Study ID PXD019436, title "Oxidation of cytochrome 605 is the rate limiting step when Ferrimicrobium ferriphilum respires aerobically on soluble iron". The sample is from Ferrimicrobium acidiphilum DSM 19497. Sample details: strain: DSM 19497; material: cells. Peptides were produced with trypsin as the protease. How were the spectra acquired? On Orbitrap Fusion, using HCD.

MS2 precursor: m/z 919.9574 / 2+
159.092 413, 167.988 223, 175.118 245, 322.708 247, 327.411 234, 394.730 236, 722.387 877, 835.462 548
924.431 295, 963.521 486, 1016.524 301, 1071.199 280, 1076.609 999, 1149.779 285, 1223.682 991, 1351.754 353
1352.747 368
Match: DEGWQFLQLGTFIER
Certainty: 99%
Calculated monoisotopic mass: 1837.8999 Da
Precursor mass error: +0.2 ppm
Cleavages seen: 7 of 14
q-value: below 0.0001
Protein match: DUF403 domain-containing protein (FEAC_01600, A0A0D8FY23)
Location: 149-163
Residues the ladder does not order: D1-W4, G10-E14
Peak assignments: 159.092 Imm-W, 175.118 y1, 722.387 y6, 835.462 y7, 963.521 y8, 1076.609 y9, 1223.682 y10, 1351.754 y11, 1352.747 y11 isotope